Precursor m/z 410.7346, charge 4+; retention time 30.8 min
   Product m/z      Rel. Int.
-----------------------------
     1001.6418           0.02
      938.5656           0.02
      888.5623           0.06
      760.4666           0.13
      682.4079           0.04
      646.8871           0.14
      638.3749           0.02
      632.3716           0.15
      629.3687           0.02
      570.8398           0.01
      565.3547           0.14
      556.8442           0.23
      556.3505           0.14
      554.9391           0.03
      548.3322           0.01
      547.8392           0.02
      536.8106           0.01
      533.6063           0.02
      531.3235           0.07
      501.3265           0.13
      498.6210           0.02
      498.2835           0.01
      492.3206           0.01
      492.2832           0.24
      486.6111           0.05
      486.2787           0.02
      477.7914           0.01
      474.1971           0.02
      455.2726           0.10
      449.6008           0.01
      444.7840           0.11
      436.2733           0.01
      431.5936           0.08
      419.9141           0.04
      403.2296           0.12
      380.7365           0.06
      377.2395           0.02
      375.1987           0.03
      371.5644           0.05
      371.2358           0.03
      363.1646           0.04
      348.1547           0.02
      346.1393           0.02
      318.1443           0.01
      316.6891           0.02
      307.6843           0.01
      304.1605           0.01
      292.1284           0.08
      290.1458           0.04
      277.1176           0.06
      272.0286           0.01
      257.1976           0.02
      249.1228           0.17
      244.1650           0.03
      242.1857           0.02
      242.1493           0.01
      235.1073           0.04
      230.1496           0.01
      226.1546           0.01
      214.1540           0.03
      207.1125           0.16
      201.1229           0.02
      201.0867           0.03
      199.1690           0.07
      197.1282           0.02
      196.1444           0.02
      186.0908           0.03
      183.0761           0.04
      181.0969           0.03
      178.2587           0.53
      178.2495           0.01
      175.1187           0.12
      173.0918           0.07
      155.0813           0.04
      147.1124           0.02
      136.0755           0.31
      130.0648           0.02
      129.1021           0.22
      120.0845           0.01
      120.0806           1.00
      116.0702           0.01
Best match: FEAYQIKKTKLDR
Reliability: 99%
PTMs: none
Calculated mass: 1638.9093 Da
Precursor mass error: -0.0 ppm
Share of listed intensity explained: 69%
Bonds covered: 12 of 12
Residues whose order the peaks leave open: none
Fragment matches:
120.0806  immonium F
136.0755  immonium Y
173.0918  int. EA-28
175.1187  y1
183.0761  int. EA-18
201.0867  int. EA
207.1125  int. AY-28
214.1540  int. QI-28
230.1496  int. KT
235.1073  int. AY
242.1493  int. QI
242.1857  int. IK
249.1228  a2
257.1976  int. KK
277.1176  b2
290.1458  y2
292.1284  int. YQ
307.6843  y5-18^2+
316.6891  y5^2+
348.1547  b3
363.1646  int. AYQ
377.2395  y9^3+
380.7365  y6^2+
403.2296  y3
431.5936  y10^3+
436.2733  y7-17^2+
444.7840  y7^2+
455.2726  y11^3+
492.3206  y8-18^2+
498.2835  y12^3+
498.6210  y12^3+ isotope
501.3265  y8^2+
531.3235  y4
556.3505  y9-18^2+
556.8442  y9-17^2+
565.3547  y9^2+
632.3716  y5
638.3749  y10-17^2+
646.8871  y10^2+
682.4079  y11^2+
760.4666  y6
888.5623  y7
1001.6418  y8

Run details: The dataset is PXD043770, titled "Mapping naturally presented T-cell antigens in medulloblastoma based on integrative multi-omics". Taxonomy: Homo sapiens. Conditions of this sample: material: brain tumor tissue; clinical group: medulloblastoma; extract: HLA class II immunoprecipitation (Tü39 and L243). Digestion: none; peptides measured without protease treatment. Instrument: Orbitrap Fusion Lumos, HCD.